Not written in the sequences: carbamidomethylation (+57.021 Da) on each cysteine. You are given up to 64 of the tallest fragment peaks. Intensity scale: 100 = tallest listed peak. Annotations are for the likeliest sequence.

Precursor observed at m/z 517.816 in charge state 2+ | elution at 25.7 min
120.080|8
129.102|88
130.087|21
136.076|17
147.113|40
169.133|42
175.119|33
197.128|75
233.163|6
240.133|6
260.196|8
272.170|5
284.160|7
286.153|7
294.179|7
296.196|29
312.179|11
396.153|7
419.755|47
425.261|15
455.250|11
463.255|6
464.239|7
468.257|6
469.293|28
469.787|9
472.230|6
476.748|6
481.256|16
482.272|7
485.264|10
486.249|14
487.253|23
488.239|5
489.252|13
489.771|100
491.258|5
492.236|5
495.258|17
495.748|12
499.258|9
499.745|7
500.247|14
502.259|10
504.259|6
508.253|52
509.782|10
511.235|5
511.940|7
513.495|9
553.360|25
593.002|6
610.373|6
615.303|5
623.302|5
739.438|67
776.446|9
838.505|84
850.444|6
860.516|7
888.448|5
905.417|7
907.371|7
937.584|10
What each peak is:
169.133: a2
175.119: y1
197.128: b2
286.153: int(VW)
296.196: b3
312.179: y2
419.755: y6 2+
425.261: y3
469.293: y7 2+
482.272: b4
553.360: y4
610.373: b5
739.438: y5
838.505: y6
860.516: b7
937.584: y7
Rank 1: PVVWKLHR 99%
PTMs: none
Formula: C50H79N15O9
Intensity explained: 42%
Backbone bonds with an ion: 7 of 7
Order taken from the database: none

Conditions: Conditions of this sample: run type: standard. Fragmentation was carried out by HCD. Origin: chemical peptide synthesis.